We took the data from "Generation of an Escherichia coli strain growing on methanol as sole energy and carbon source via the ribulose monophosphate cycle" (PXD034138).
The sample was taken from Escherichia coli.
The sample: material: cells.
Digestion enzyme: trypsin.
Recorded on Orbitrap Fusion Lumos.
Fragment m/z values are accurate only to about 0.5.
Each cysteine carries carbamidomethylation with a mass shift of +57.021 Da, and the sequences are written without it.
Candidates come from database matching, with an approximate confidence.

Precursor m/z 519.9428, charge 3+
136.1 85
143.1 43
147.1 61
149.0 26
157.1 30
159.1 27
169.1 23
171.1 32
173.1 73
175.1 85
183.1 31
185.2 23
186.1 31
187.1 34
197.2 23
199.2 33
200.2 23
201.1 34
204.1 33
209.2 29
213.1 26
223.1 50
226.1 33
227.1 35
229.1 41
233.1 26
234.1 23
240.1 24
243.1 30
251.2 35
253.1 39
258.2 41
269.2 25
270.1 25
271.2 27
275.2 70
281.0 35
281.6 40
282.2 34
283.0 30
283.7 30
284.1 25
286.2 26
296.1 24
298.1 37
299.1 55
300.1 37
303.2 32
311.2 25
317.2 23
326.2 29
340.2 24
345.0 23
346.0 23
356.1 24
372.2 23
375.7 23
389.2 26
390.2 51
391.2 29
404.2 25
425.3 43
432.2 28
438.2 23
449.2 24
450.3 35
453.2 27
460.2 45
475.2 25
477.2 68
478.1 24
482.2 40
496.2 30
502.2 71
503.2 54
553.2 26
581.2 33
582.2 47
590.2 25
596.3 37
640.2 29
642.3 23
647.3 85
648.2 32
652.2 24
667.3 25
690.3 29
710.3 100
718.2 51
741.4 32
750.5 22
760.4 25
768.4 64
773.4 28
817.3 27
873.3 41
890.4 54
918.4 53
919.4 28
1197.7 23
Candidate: (carb)-YRNIGISAHIDAGK
Match probability: 0.85
Modifications: carbamylation on the N-terminus
Formula: C67H108N22O21
Theoretical neutral mass: 1556.8059 Da
Intensity explained: 23%
Bond coverage: 10 of 13
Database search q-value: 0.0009
From protein: Elongation factor G (fusA, P0A6N0)
Location: 10-23
Protein's organism: Escherichia coli
Neutral mass: 1556.807 Da
Ions assigned: immonium Y at 136.1, y1 at 147.1, y2-H2O at 186.1, y2 at 204.1, y3 at 275.2, y7++ at 356.1, y4 at 390.2, a3 at 449.2, b8++ or b3-NH3 at 460.2, b3 at 477.2, b3 M+1 at 478.1, b4 at 590.2, y6 at 640.2, b11++ at 642.3, b5 at 647.3, b5 M+1 at 648.2, b6 at 760.4, b8 at 918.4, b8 M+1 at 919.4